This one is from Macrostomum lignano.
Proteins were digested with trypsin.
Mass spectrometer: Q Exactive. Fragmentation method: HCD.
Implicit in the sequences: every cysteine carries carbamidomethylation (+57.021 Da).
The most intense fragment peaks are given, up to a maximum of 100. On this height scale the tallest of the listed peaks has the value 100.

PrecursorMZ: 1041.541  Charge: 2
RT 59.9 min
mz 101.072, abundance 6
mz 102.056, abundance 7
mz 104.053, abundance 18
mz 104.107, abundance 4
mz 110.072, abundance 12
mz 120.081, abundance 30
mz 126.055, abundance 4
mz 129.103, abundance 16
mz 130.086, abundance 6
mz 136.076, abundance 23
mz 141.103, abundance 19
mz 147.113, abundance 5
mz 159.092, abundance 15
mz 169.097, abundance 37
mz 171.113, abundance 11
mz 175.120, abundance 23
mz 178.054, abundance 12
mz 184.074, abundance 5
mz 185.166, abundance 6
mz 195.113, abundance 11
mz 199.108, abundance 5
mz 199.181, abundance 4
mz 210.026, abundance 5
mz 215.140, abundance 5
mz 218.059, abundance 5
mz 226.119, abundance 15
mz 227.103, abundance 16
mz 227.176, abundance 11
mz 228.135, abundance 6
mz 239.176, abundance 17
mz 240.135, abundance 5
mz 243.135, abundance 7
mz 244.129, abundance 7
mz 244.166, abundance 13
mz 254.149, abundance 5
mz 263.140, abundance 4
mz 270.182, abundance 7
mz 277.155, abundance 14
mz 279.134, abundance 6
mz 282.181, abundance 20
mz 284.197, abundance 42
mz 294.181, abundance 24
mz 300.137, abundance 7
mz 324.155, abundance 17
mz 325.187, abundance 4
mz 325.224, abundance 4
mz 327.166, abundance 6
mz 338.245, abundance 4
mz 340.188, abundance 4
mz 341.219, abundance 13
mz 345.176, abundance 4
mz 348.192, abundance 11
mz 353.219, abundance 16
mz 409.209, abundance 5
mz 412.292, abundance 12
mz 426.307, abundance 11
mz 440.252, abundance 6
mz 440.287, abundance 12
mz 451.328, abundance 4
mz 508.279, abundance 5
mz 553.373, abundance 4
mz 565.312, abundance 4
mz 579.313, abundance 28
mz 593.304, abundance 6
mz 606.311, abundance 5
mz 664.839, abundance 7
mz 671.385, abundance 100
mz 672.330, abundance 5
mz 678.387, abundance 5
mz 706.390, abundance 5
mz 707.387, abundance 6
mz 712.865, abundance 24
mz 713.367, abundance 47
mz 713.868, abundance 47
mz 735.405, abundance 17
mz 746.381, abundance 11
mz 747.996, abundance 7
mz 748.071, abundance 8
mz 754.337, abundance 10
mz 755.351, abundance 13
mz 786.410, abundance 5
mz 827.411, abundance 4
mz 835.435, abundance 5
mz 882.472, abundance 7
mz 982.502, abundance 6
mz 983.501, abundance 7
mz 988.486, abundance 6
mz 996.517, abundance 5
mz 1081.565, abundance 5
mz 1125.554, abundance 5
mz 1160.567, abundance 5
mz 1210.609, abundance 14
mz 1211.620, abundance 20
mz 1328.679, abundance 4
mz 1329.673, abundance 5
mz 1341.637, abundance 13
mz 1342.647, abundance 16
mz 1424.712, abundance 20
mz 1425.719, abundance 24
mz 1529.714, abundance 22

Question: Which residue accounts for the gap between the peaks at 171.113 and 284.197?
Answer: Gap of 113.084 observed, consistent with residue mass 113.084 for leucine or isoleucine (L/I).

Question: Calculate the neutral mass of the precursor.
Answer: Take the m/z, subtract 1.00728, multiply what remains by 2, and you get 2081.067 Da.

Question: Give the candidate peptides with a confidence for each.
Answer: LGLLGVSTSEENFGVGLDFK
Assignment confidence: high, 99%

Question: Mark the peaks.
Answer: immonium E (102.056), immonium F (120.081), y1-18 (129.103), y1-17 (130.086), y1 (147.113), b2 (171.113), int. GVS-18 (226.119), int. GVS (244.129), int. LGV (270.182), y2-17 (277.155), b3 (284.197), y2 (294.181), int. GLLG (341.219), int. GVST (345.176), y3 (409.209), b6 (553.373), y5 (579.313), y6 (678.387), y7 (735.405), y8 (882.472), y9 (996.517), y10 (1125.554), b13-18 (1329.673), y12 (1341.637), y12+i (1342.647), y14 (1529.714)

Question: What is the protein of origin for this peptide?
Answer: Long-chain-acyl-CoA dehydrogenase (BOX15_Mlig010023g2, A0A267E882), residues 87 to 106; number of other genes with the same peptide: 4.

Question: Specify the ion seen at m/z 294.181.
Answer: That peak, m/z 294.181, is y2: the last 2 residues (FK), charge 1+.